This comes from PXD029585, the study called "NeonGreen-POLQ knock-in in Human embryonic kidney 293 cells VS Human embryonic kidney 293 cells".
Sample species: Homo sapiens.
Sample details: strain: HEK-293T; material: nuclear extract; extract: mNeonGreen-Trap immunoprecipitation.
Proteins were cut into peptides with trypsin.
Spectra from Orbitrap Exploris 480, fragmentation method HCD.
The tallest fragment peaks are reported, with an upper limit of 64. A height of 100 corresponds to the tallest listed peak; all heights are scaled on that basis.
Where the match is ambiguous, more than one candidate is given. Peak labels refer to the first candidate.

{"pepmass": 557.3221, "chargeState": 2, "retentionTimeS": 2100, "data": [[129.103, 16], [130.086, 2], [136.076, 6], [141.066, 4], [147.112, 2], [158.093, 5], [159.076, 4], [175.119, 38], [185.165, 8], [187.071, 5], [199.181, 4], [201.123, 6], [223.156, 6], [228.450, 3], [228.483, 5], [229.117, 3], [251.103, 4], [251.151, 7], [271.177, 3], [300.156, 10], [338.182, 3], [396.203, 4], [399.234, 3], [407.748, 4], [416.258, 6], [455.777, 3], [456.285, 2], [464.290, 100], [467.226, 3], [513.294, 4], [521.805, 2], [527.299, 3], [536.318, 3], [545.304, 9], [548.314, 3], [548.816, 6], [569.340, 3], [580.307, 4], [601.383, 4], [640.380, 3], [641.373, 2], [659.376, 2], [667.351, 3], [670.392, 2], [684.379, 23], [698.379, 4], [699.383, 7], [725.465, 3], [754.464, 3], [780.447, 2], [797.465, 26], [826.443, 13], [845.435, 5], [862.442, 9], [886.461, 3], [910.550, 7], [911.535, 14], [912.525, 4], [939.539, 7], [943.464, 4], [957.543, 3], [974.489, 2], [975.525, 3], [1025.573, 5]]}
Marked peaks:
175.119 → y(1)
416.258 → y(3)
545.304 → y(4)
407.748 → y(6)²⁺
464.290 → y(7)²⁺
521.805 → y(8)²⁺
187.071 → b(2)
300.156 → b(3)
569.340 → b(5)
698.379 → b(6)
826.443 → b(7)
158.093 → y(1)-NH3
271.177 → y(2)-NH3
399.234 → y(3)-NH3
527.299 → y(4)-H2O
684.379 → y(5)-NH3
797.465 → y(6)-NH3
910.550 → y(7)-NH3
455.777 → y(7)-NH3²⁺
1025.573 → y(8)-NH3
513.294 → y(8)-NH3²⁺
159.076 → a(2)
670.392 → a(6)
548.314 → precursor-H2O²⁺
201.123 → int(DI-CO)
229.117 → int(DI)
Peptide matches:
* ADIIREQIR (99%)
Formula: C47H84N16O15 | Theoretical neutral mass: 1112.6302 Da | Precursor error: -0.5 ppm | Intensity explained: 62% | Bond coverage: 7 of 8 | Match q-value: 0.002 | Specificity: one end was not made by the enzyme | Stretches of unproven order: I4-R5